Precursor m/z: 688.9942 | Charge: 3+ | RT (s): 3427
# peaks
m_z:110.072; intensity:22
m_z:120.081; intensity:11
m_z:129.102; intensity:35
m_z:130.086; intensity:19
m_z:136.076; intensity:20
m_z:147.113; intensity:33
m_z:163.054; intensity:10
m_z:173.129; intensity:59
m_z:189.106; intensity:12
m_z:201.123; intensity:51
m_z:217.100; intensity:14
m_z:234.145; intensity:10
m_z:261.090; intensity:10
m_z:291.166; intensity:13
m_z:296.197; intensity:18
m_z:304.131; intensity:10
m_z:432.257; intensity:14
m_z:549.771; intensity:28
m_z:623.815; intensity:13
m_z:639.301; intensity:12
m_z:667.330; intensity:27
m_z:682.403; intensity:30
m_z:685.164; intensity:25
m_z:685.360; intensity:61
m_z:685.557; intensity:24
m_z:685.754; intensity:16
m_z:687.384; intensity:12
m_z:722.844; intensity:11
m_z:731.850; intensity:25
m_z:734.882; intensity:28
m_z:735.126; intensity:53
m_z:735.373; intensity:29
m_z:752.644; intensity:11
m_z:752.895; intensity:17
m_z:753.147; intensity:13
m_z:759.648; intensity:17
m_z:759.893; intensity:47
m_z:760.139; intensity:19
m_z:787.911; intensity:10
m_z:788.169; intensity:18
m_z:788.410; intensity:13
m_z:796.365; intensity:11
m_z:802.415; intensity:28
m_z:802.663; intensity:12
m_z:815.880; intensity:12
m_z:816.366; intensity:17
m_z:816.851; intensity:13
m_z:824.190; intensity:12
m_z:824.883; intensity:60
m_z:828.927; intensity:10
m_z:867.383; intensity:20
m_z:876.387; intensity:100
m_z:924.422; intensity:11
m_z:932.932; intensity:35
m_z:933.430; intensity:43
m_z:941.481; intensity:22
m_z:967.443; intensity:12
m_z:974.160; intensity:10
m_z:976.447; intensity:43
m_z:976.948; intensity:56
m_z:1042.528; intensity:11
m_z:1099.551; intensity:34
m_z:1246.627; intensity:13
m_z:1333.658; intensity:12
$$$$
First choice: LSLCGEESFGTGSDHIREK 99%
Modifications: none; Chemical formula: C86H137N25O32S; Error: +1.2 ppm; Intensity explained: 60%; Cleavages seen: 14 of 18; Observed mass: 2063.961 Da
What each peak is:
110.072 → Imm-H
120.081 → Imm-F
129.102 → y1-H2O
130.086 → y1-NH3
147.113 → y1
173.129 → a2
189.106 → internal LC-CO
201.123 → b2
217.100 → internal LC
296.197 → b3-H2O
304.131 → internal SLC
432.257 → y3
623.815 → y11²⁺
667.330 → y12²⁺
682.403 → y5
722.844 → y13-H2O²⁺
731.850 → y13²⁺
796.365 → y14²⁺
815.880 → y15-H2O²⁺
816.366 → y15-NH3²⁺
824.883 → y15²⁺
867.383 → y16-H2O²⁺
876.387 → y16²⁺
924.422 → y17-NH3²⁺
932.932 → y17²⁺
933.430 → y17²⁺ M+1
941.481 → y8
967.443 → y18-H2O²⁺
976.447 → y18²⁺
976.948 → y18²⁺ M+1
1042.528 → y9
1099.551 → y10
1246.627 → y11
1333.658 → y12

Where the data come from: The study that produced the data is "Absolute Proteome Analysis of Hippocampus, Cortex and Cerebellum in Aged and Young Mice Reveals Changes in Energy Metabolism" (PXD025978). Taxon: Mus musculus. Protease for the digest: trypsin. Spectra were acquired by HCD fragmentation; the instrument was Q Exactive HF.